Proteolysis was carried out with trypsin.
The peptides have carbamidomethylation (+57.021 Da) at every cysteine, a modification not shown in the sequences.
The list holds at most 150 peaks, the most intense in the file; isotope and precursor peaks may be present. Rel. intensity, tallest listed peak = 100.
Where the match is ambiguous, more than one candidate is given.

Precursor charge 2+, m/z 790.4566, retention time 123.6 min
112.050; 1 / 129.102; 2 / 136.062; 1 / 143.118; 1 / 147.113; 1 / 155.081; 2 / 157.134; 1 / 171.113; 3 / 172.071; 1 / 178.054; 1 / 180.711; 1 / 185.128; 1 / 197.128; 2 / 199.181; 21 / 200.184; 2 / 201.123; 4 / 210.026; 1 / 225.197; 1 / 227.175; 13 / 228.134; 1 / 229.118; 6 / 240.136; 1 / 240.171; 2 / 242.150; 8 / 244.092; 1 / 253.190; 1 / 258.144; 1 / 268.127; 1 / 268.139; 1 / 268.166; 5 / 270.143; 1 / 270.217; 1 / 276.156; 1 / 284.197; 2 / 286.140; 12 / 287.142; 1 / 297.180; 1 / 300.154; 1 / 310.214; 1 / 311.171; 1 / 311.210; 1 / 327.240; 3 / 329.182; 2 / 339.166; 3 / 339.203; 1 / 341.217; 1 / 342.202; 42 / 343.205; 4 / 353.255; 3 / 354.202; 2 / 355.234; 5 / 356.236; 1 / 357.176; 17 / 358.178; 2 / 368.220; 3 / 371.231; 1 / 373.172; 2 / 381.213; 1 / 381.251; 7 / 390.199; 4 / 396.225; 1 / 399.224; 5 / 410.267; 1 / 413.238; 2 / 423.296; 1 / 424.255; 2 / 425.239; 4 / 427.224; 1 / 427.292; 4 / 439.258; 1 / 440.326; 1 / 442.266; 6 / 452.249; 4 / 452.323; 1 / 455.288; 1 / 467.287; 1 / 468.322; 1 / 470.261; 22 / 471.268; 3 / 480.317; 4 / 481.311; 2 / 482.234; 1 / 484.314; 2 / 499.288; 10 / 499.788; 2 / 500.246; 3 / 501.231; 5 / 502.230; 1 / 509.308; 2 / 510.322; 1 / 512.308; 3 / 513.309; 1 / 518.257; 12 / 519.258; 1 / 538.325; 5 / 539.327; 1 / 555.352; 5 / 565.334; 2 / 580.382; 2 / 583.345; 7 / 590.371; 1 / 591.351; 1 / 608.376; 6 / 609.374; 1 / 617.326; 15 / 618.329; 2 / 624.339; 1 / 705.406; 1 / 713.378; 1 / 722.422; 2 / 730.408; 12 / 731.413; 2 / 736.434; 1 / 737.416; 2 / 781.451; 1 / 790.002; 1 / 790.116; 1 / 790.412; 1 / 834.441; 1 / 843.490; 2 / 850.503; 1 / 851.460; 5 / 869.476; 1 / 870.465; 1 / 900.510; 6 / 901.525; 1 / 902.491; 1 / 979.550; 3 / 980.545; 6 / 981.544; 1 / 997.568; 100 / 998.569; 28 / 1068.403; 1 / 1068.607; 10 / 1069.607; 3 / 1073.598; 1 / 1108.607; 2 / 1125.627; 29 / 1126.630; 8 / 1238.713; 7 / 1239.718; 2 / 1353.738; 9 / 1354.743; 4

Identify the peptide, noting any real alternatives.
LLDLGAPGIIVQNEK (high, 99%)

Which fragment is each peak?
129.10 y1-H2O | 143.12 LG-CO internal | 147.11 y1 | 155.08 PG internal | 171.11 LG internal | 199.18 a2 | 200.18 a2 isotope | 201.12 LD-CO internal | 227.18 b2 | 228.13 VQ internal | 229.12 LD internal | 242.15 LGA internal | 244.09 NE internal | 258.14 y2-H2O | 268.17 PGI internal | 276.16 y2 | 284.20 GII internal | 286.14 DLG internal | 287.14 DLG internal isotope | 339.20 LGAP internal | 341.22 IVQ internal | 342.20 b3 | 343.21 b3 isotope | 357.18 DLGA internal | 358.18 DLGA internal isotope | 373.17 y3-NH3 | 381.25 PGII internal | 390.20 y3 | 399.22 LDLG internal | 427.29 a4 | 455.29 b4 | 480.32 PGIIV internal | 484.31 a5 | 499.29 y9^2 | 499.79 y9^2 isotope | 500.25 y4-H2O | 501.23 y4-NH3 | 502.23 y4-NH3 isotope | 512.31 b5 | 513.31 b5 isotope | 518.26 y4 | 519.26 y4 isotope | 555.35 a6 | 565.33 b6-H2O | 583.35 b6 | 608.38 PGIIVQ internal | 617.33 y5 | 618.33 y5 isotope | 713.38 y6-NH3 | 730.41 y6 | 731.41 y6 isotope | 737.42 b8 | 781.45 precursor-H2O^2 | 843.49 y7 | 850.50 b9 | 900.51 y8 | 979.55 y9-H2O | 980.55 y9-NH3 | 981.54 y9-NH3 isotope | 997.57 y9 | 998.57 y9 isotope | 1068.61 y10 | 1069.61 y10 isotope | 1108.61 y11-NH3 | 1125.63 y11 | 1126.63 y11 isotope | 1238.71 y12 | 1239.72 y12 isotope | 1353.74 y13 | 1354.74 y13 isotope

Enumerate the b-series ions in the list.
b2, b3, b4, b5, b6, b8 and b9.

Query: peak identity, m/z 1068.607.
Identity of m/z 1068.607: y10 - the last 10 residues (APGIIVQNEK), charge 1+.